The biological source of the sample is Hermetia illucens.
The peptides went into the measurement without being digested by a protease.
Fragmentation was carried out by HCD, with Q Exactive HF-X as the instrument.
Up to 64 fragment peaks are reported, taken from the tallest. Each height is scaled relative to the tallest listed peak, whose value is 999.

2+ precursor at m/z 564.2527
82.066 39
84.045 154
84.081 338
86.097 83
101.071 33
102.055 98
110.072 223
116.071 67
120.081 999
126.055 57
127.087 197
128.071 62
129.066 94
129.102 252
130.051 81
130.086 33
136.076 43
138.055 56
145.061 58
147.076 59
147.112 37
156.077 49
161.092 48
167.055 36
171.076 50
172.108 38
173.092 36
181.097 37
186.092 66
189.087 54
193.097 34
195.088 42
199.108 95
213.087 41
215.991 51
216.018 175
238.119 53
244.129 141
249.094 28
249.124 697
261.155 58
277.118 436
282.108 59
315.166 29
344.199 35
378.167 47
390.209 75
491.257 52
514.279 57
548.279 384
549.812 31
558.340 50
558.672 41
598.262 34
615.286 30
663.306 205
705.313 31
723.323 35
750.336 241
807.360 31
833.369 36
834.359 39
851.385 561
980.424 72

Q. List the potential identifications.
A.
  FETSDGTSRQ 0.99

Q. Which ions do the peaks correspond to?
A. imm(E-H2O) 84.045; imm(Q) 101.071; imm(E) 102.055; imm(F) 120.081; y(1)-H2O 129.066; y(1)-NH3 130.051; y(1) 147.076; int TS-CO 161.092; int TS-H2O 171.076; int TS 189.087; a(2) 249.124; b(2) 277.118; b(3) 378.167; y(3) 390.209; y(4) 491.257; y(5) 548.279; y(6) 663.306; y(7) 750.336; y(8)-H2O 833.369; y(8)-NH3 834.359; y(8) 851.385; y(9) 980.424

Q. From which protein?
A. Uncharacterized protein (HERILL_LOCUS6154, A0A7R8YRX8), residues 45 to 54; the same sequence is also encoded elsewhere (other genes: 1).

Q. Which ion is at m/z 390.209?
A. The m/z 390.209 peak is y(3), meaning the last 3 residues (SRQ), charge 1+.